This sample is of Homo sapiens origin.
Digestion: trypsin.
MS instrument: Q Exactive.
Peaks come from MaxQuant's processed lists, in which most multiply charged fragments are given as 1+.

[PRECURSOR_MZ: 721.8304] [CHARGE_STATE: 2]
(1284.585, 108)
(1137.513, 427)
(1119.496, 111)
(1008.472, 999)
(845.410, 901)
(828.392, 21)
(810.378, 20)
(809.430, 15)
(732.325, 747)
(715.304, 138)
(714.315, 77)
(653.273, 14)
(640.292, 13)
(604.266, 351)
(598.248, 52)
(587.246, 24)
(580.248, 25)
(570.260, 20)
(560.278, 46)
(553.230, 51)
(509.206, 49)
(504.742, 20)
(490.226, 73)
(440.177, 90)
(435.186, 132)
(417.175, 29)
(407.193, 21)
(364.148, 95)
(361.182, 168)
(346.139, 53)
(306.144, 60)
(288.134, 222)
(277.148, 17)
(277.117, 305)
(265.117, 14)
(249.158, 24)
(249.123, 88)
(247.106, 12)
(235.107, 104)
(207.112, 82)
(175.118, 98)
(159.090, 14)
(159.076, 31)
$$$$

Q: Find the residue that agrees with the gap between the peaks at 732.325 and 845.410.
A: The residue matching the gap of 113.085 is leucine or isoleucine (L/I), residue mass 113.084.

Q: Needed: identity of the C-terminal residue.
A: Arginine, written R.

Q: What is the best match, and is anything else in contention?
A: ASFEYLQNEGER
Estimated confidence: 99%

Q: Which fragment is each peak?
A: 1008.472 y8 | 845.410 y7 | 732.325 y6 | 1137.513 y9 | 604.266 y5 | 277.117 int FE | 288.134 b3-18 | 361.182 y3 | 715.304 y6-17 | 435.186 b4 | 1119.496 y9-18 | 1284.585 y10 | 235.107 int SF | 175.118 y1 | 364.148 int SFE | 249.123 int FE-28 | 207.112 int SF-28 | 714.315 y6-18 | 490.226 y4 | 306.144 b3 | 346.139 int SFE-18 | 598.248 b5 | 159.076 b2 | 417.175 b4-18 | 587.246 y5-17 | 407.193 a4 | 504.742 y8^2